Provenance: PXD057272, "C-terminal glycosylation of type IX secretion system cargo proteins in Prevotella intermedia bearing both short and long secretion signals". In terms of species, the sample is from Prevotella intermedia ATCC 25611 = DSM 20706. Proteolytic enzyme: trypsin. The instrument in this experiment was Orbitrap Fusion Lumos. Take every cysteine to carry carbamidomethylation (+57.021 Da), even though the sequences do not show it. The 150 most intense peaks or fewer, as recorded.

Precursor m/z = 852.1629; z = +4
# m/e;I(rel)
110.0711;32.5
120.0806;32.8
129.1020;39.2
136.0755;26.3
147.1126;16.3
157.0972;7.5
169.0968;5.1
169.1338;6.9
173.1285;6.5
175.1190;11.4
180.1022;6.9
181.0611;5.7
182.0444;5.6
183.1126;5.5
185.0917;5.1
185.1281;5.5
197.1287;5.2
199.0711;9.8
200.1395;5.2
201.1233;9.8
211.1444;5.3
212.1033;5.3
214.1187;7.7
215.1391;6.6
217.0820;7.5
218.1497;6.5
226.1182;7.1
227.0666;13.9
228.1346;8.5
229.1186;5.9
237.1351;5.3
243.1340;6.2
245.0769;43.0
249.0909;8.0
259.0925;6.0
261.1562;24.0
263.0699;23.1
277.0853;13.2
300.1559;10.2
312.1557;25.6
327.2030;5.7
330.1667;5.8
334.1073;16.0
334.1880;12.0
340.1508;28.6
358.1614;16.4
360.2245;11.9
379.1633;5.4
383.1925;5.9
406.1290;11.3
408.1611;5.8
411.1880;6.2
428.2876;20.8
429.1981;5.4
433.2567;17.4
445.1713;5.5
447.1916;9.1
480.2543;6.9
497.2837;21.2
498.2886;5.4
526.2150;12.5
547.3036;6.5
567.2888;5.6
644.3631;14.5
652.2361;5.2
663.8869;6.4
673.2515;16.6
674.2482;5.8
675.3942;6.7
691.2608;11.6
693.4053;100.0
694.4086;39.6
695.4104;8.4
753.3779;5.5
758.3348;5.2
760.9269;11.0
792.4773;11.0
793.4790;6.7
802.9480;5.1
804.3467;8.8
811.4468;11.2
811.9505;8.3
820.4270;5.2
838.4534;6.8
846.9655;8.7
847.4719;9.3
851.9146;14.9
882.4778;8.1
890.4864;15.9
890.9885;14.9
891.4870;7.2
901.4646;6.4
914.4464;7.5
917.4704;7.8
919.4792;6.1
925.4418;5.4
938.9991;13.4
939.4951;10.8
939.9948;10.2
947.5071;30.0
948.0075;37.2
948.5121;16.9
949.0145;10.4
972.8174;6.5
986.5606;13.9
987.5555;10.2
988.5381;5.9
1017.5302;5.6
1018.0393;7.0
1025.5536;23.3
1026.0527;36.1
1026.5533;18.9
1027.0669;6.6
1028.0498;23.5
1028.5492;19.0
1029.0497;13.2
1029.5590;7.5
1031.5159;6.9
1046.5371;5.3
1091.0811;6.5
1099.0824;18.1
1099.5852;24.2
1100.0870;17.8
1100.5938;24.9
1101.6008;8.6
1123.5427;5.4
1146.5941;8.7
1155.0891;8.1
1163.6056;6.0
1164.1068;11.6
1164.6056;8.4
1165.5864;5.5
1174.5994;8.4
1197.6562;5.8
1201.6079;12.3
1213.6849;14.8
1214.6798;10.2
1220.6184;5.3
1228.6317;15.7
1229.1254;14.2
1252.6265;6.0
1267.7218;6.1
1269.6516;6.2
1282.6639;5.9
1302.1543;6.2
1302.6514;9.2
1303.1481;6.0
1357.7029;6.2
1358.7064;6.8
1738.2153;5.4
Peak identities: y1 +K = 147.1126, y2 +N = 261.1562, y3 +V = 360.2245, y4 +H = 497.2837, y6 +PV = 693.4053, y7 +V = 792.4773, y9 +GH = 986.5606, y11 +IN = 1213.6849, y12²⁺ +I = 663.8869, y14²⁺ +GH = 760.9269, y15²⁺ +T = 811.4468, y16²⁺ +A = 846.9655, y17²⁺ +S = 890.4864, y18²⁺ +N = 947.5071, y20²⁺ +GV = 1025.5536, y21²⁺ +F = 1099.0824, y22²⁺ +E = 1163.6056, b2 +ED = 245.0769, b3 +I = 358.1614, b4 +A = 429.1981, b6 +DM[+15.9949] = 691.2608, b7 +I = 804.3467, y1-H2O = 129.1020, y4-NH3 = 480.2543, y16-NH3²⁺ = 838.4534, y18-NH3²⁺ = 938.9991, y22-NH3²⁺ = 1155.0891, b2-H2O = 227.0666, b3-H2O = 340.1508, b4-H2O = 411.1880, b5-H2O = 526.2150, b6-H2O = 673.2515, a2 = 217.0820, a3 = 330.1667, int(GV) = 157.0972, int(VP-CO) = 169.1338, int(IA) = 185.1281, int(VP) = 197.1287, int(IN-CO) = 200.1395, int(DI-CO) = 201.1233, int(VN) = 214.1187, int(IN) = 228.1346, int(DI) = 229.1186, int(HV) = 237.1351, int(M[+15.9949]E-CO) = 249.0909, int(EE) = 259.0925, int(DM[+15.9949]) = 263.0699, int(M[+15.9949]E) = 277.0853, int(DIA) = 300.1559, int(ADM[+15.9949]) = 334.1073, int(HVP) = 334.1880, int(M[+15.9949]EE) = 406.1290, int(M[+15.9949]IM[+15.9949]) = 408.1611, int(HVPV) = 433.2567, int(IADM[+15.9949]) = 447.1916, int(PVHVN) = 547.3036, H immonium = 110.0711, F immonium = 120.0806, y4+i = 498.2886, y6+i = 694.4086, y6+2i = 695.4104, y7+i = 793.4790, y15²⁺+i = 811.9505, y16²⁺+i = 847.4719, y17²⁺+i = 890.9885, y17²⁺+2i = 891.4870, y18-NH3²⁺+i = 939.4951, y18-NH3²⁺+2i = 939.9948, y18²⁺+i = 948.0075, y18²⁺+2i = 948.5121, y18²⁺+3i = 949.0145, y9+i = 987.5555, y20²⁺+i = 1026.0527, y20²⁺+2i = 1026.5533, y21²⁺+i = 1099.5852, y21²⁺+2i = 1100.0870, y21²⁺+3i = 1100.5938, y22²⁺+i = 1164.1068, y22²⁺+2i = 1164.6056, y11+i = 1214.6798
Assignment: EDIADM[+15.9949]IM[+15.9949]EEFGVNSATGHIINGHVPVHVNK, very high, 99%
Calculated monoisotopic mass: 3404.6129 Da
Explained intensity: 68%
Backbone bonds with an ion: 22 of 30
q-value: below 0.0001
Measured neutral mass: 3404.622 Da